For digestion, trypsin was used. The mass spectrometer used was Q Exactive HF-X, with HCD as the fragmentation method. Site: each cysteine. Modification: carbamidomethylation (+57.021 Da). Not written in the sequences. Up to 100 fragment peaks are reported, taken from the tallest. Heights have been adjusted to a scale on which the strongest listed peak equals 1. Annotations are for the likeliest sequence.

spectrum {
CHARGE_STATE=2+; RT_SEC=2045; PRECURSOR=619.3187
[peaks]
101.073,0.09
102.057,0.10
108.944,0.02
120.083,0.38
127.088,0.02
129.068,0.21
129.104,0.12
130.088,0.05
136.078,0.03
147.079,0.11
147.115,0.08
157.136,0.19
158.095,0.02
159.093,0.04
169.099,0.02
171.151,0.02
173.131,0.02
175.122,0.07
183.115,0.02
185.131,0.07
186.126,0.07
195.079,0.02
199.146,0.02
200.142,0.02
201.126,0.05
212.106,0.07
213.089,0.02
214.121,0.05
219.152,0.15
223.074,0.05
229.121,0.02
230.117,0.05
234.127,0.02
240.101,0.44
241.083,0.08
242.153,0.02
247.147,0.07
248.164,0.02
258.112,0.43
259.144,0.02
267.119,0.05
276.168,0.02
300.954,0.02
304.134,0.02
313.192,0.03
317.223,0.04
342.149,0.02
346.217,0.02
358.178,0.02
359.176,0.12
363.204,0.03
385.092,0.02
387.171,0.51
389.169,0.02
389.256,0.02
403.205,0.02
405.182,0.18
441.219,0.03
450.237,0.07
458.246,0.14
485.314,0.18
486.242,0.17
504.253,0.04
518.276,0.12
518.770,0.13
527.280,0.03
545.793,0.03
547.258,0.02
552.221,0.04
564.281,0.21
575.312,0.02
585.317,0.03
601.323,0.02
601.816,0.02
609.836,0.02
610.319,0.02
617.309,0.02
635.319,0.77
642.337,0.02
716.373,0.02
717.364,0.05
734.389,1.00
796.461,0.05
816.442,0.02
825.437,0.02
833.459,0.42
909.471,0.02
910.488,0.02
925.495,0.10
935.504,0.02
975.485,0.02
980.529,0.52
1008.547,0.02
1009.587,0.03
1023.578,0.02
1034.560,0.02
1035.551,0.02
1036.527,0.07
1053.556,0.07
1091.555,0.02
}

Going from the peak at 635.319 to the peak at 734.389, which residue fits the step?
The residue matching the gap of 99.070 is valine (V), residue mass 99.068.

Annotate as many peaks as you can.
101.073 immonium Q, 102.057 a1, 120.083 immonium F, 158.095 y1-NH3, 171.151 int(VV-CO), 175.122 y1, 199.146 int(VV), 219.152 int(FV-CO), 230.117 a2, 240.101 b2-H2O, 241.083 b2-NH3, 247.147 int(FV), 258.112 b2, 259.144 y2-NH3, 276.168 y2, 346.217 int(FVV), 363.204 y3, 387.171 b3-H2O, 405.182 b3, 450.237 y4, 486.242 b4-H2O, 504.253 b4, 545.793 y10-H2O++, 547.258 y5-NH3, 564.281 y5, 610.319 precursor-H2O++, 617.309 y6-H2O, 635.319 y6, 716.373 y7-H2O, 717.364 y7-NH3, 734.389 y7, 833.459 y8, 980.529 y9, 1091.555 y10-NH3

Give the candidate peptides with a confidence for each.
EQFVVANSSTR [0.99]

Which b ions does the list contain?
b2, b3 and b4.

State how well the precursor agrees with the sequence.
Since the calculated m/z is 619.3122, the error works out to +10.5 ppm.

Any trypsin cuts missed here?
No missed cleavages.